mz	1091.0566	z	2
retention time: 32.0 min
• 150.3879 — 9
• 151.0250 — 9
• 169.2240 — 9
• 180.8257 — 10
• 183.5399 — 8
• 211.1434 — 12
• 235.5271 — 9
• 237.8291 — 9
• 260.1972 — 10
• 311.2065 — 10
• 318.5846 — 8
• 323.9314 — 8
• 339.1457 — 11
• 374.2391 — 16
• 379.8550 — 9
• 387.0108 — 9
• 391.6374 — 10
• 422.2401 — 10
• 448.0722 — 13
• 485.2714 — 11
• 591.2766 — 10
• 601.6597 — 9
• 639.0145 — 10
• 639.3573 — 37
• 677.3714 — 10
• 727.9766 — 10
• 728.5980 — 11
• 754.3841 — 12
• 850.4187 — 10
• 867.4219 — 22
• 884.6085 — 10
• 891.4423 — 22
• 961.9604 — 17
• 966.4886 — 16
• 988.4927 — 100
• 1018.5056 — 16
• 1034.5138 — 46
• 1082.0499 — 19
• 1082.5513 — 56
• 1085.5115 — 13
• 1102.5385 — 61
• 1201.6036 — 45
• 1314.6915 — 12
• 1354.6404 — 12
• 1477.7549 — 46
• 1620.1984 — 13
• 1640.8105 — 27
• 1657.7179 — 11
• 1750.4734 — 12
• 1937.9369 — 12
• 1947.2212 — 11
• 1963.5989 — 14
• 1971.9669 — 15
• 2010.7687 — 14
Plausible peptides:
1. IPAGTTYYLVNPHDHQNLK, very strong
PTMs: none | Elemental formula: C99H149N27O29 | Share of listed intensity explained: 61% | Bonds covered: 13 of 18 | Precursor neutral mass: 2180.099 Da | Order not shown by the fragments: A3-T6, H15-Q16, L18-K19
Annotation:
• 150.3879 — 9 "unknown"
• 151.0250 — 9 "unknown"
• 169.2240 — 9 "unknown"
• 180.8257 — 10 "unknown"
• 183.5399 — 8 "unknown"
• 211.1434 — 12 "b2"
• 235.5271 — 9 "unknown"
• 237.8291 — 9 "unknown"
• 260.1972 — 10 "y2"
• 311.2065 — 10 "unknown"
• 318.5846 — 8 "unknown"
• 323.9314 — 8 "unknown"
• 339.1457 — 11 "unknown"
• 374.2391 — 16 "y3"
• 379.8550 — 9 "unknown"
• 387.0108 — 9 "unknown"
• 391.6374 — 10 "unknown"
• 422.2401 — 10 "b5-H2O"
• 448.0722 — 13 "unknown"
• 485.2714 — 11 "y4-NH3"
• 591.2766 — 10 "internal PAGTTY"
• 601.6597 — 9 "unknown"
• 639.0145 — 10 "unknown"
• 639.3573 — 37 "y5"
• 677.3714 — 10 "unknown"
• 727.9766 — 10 "unknown"
• 728.5980 — 11 "unknown"
• 754.3841 — 12 "y6"
• 850.4187 — 10 "unknown"
• 867.4219 — 22 "b8"
• 884.6085 — 10 "unknown"
• 891.4423 — 22 "y7"
• 961.9604 — 17 "unknown"
• 966.4886 — 16 "unknown"
• 988.4927 — 100 "y8"
• 1018.5056 — 16 "unknown"
• 1034.5138 — 46 "y18++"
• 1082.0499 — 19 "precursor-H2O++"
• 1082.5513 — 56 "precursor-NH3++"
• 1085.5115 — 13 "y9-NH3"
• 1102.5385 — 61 "y9"
• 1201.6036 — 45 "y10"
• 1314.6915 — 12 "y11"
• 1354.6404 — 12 "unknown"
• 1477.7549 — 46 "y12"
• 1620.1984 — 13 "unknown"
• 1640.8105 — 27 "y13"
• 1657.7179 — 11 "unknown"
• 1750.4734 — 12 "unknown"
• 1937.9369 — 12 "unknown"
• 1947.2212 — 11 "unknown"
• 1963.5989 — 14 "unknown"
• 1971.9669 — 15 "unknown"
• 2010.7687 — 14 "unknown"

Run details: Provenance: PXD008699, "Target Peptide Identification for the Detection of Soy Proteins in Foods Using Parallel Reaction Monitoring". This sample is of Glycine max origin. Sample details: material: seed (soy ingredient); extract: Tris-HCl urea DTT PVPP buffer, tryptic digest. Digestion protease: trypsin. Setup: Q Exactive, HCD.